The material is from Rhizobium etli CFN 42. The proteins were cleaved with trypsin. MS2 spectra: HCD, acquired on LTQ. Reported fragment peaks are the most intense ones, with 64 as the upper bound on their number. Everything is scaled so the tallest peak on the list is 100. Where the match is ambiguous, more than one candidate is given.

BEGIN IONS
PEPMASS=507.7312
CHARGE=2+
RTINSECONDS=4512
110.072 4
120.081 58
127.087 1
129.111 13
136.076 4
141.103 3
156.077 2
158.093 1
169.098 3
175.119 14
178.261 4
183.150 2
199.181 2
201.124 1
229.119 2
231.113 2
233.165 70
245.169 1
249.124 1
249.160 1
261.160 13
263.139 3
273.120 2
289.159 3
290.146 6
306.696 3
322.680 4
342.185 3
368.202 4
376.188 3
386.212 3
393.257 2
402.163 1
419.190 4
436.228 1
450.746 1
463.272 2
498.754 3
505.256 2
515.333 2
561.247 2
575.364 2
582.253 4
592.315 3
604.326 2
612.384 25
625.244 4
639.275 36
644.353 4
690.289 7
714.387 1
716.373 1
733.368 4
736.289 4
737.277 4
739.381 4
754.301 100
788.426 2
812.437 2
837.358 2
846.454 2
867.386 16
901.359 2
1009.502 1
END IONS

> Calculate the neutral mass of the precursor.
Result 1013.448 Da; calc: (m/z − 1.00728) × 2.

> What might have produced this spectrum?
FLDGYEDR (prob. 0.99)

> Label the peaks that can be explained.
  754.301 y(6)
  233.165 a(2)
  120.081 imm(F)
  639.275 y(5)
  867.386 y(7)
  175.119 y(1)
  261.160 b(2)
  290.146 y(2)
  136.076 imm(Y)
  419.190 y(3)
  737.277 y(6)-NH3
  736.289 y(6)-H2O
  582.253 y(4)
  376.188 b(3)
  229.119 int. LD
  273.120 y(2)-NH3
  201.124 int. LD-CO
  402.163 y(3)-NH3
  158.093 y(1)-NH3

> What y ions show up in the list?
y1, y2, y3, y4, y5, y6 and y7.

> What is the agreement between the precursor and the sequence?
The expected m/z is 507.7300, making the error +2.4 ppm.

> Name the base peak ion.
m/z 754.301: y(6), the last 6 residues (DGYEDR), charge 1+.